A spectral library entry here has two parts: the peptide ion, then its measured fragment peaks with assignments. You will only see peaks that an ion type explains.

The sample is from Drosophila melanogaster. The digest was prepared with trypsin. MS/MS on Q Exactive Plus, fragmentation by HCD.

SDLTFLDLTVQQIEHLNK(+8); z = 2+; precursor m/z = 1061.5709
mass: 155.127 h: 18 ann: y1
mass: 201.124 h: 13 ann: int. TV
mass: 215.139 h: 23 ann: int. LT
mass: 243.134 h: 15 ann: int. IE
mass: 249.124 h: 16 ann: int. TF
mass: 269.170 h: 49 ann: y2
mass: 316.151 h: 30 ann: b3
mass: 382.254 h: 26 ann: y3
mass: 399.188 h: 61 ann: b4-H2O
mass: 417.198 h: 50 ann: b4
mass: 477.235 h: 17 ann: int. DLTF
mass: 519.313 h: 52 ann: y4
mass: 546.257 h: 72 ann: b5-H2O
mass: 564.267 h: 38 ann: b5
mass: 648.356 h: 43 ann: y5
mass: 659.341 h: 26 ann: b6-H2O
mass: 677.353 h: 27 ann: b6
mass: 761.442 h: 23 ann: y6
mass: 774.366 h: 17 ann: b7-H2O
mass: 779.939 h: 21 ann: y13++
mass: 792.379 h: 36 ann: b7
mass: 853.475 h: 21 ann: y14++
mass: 887.457 h: 12 ann: b8-H2O
mass: 889.500 h: 27 ann: y7
mass: 903.998 h: 22 ann: y15++
mass: 905.459 h: 18 ann: b8
mass: 960.539 h: 16 ann: y16++
mass: 988.504 h: 20 ann: b9-H2O
mass: 1000.533 h: 33 ann: y8-NH3
mass: 1006.510 h: 16 ann: b9
mass: 1052.562 h: 31 ann: prec-H2O++
mass: 1087.570 h: 17 ann: b10-H2O
mass: 1116.627 h: 58 ann: y9
mass: 1217.675 h: 94 ann: y10
mass: 1330.762 h: 58 ann: y11
mass: 1445.786 h: 100 ann: y12
mass: 1558.872 h: 65 ann: y13
mass: 1705.937 h: 27 ann: y14
Conf.: very strong

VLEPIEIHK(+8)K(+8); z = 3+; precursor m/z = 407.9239
mass: 86.097 h: 100 ann: imm. L/I
mass: 102.056 h: 8 ann: imm. E
mass: 110.072 h: 5 ann: imm. H
mass: 137.117 h: 28 ann: y1-H2O
mass: 155.127 h: 14 ann: y1
mass: 183.149 h: 17 ann: int. PI-CO
mass: 185.165 h: 74 ann: a2
mass: 211.144 h: 6 ann: int. PI
mass: 213.160 h: 31 ann: b2
mass: 215.139 h: 23 ann: int. LE-CO
mass: 243.134 h: 25 ann: int. LE
mass: 274.176 h: 9 ann: int. HK(+8)
mass: 291.236 h: 10 ann: y2
mass: 340.186 h: 4 ann: int. LEP
mass: 342.203 h: 3 ann: b3
mass: 380.193 h: 3 ann: int. EIH
mass: 392.257 h: 5 ann: y6++
mass: 428.295 h: 16 ann: y3
mass: 431.778 h: 7 ann: y7-H2O++
mass: 440.783 h: 93 ann: y7++
mass: 496.300 h: 81 ann: y8-H2O++
mass: 505.306 h: 3 ann: y8++
mass: 516.304 h: 3 ann: int. EIHK(+8)
mass: 541.379 h: 13 ann: y4
mass: 561.847 h: 6 ann: y9++
mass: 590.330 h: 3 ann: int. PIEIH
mass: 652.412 h: 5 ann: y5-H2O
mass: 670.423 h: 22 ann: y5
mass: 726.439 h: 4 ann: int. PIEIHK(+8)
mass: 783.505 h: 11 ann: y6
mass: 880.559 h: 24 ann: y7
Conf.: very strong

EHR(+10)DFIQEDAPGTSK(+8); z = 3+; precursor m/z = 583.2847
mass: 137.117 h: 18 ann: y1-H2O
mass: 155.127 h: 14 ann: y1
mass: 242.160 h: 13 ann: y2
mass: 249.145 h: 13 ann: y5++
mass: 258.109 h: 7 ann: int. QE
mass: 267.109 h: 8 ann: b2
mass: 339.155 h: 20 ann: b5-H2O++
mass: 348.161 h: 25 ann: b5++
mass: 395.698 h: 7 ann: b6-H2O++
mass: 400.228 h: 9 ann: y4
mass: 404.703 h: 21 ann: b6++
mass: 459.727 h: 27 ann: b7-H2O++
mass: 461.722 h: 31 ann: y9-H2O++
mass: 468.732 h: 39 ann: b7++
mass: 479.271 h: 12 ann: y5-H2O
mass: 497.282 h: 100 ann: y5
mass: 530.234 h: 12 ann: b4-H2O
mass: 533.254 h: 12 ann: b8++
mass: 548.245 h: 10 ann: b4
mass: 568.319 h: 41 ann: y6
mass: 577.283 h: 12 ann: prec-H2O+++
mass: 590.768 h: 15 ann: b9++
mass: 677.303 h: 52 ann: b5-H2O
mass: 683.346 h: 51 ann: y7
mass: 695.314 h: 41 ann: b5
mass: 741.372 h: 13 ann: y13++
mass: 780.405 h: 11 ann: a6
mass: 790.387 h: 37 ann: b6-H2O
mass: 794.377 h: 13 ann: y8-H2O
mass: 808.401 h: 44 ann: b6
mass: 812.388 h: 71 ann: y8
mass: 922.433 h: 7 ann: y9-H2O
mass: 923.420 h: 36 ann: y9-NH3
mass: 936.462 h: 9 ann: b7
mass: 940.447 h: 32 ann: y9
Conf.: very strong

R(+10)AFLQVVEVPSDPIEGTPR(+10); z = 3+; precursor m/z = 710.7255
mass: 185.092 h: 4 ann: int. PS
mass: 185.128 h: 5 ann: y1
mass: 201.124 h: 9 ann: int. VE-CO
mass: 229.119 h: 11 ann: int. VE
mass: 242.150 h: 4 ann: int. LQ
mass: 282.109 h: 4 ann: int. PSD-H2O
mass: 300.120 h: 13 ann: int. PSD
mass: 313.686 h: 6 ann: b5++
mass: 328.187 h: 5 ann: int. VVE
mass: 363.221 h: 14 ann: b6++
mass: 390.219 h: 7 ann: y7++
mass: 412.755 h: 19 ann: b7++
mass: 440.250 h: 9 ann: y4
mass: 477.277 h: 12 ann: b8++
mass: 539.775 h: 40 ann: y10++
mass: 569.294 h: 9 ann: y5
mass: 626.367 h: 22 ann: b5
mass: 697.439 h: 4 ann: a6
mass: 725.435 h: 43 ann: b6
mass: 779.430 h: 56 ann: y7
mass: 824.502 h: 16 ann: b7
mass: 894.459 h: 7 ann: y8
mass: 953.546 h: 73 ann: b8
mass: 981.489 h: 15 ann: y9
mass: 1024.620 h: 9 ann: a9
mass: 1052.615 h: 40 ann: b9
mass: 1060.531 h: 5 ann: y10-H2O
mass: 1078.542 h: 100 ann: y10
mass: 1177.606 h: 7 ann: y11
mass: 1306.654 h: 6 ann: y12
mass: 1351.730 h: 4 ann: b12
Conf.: very strong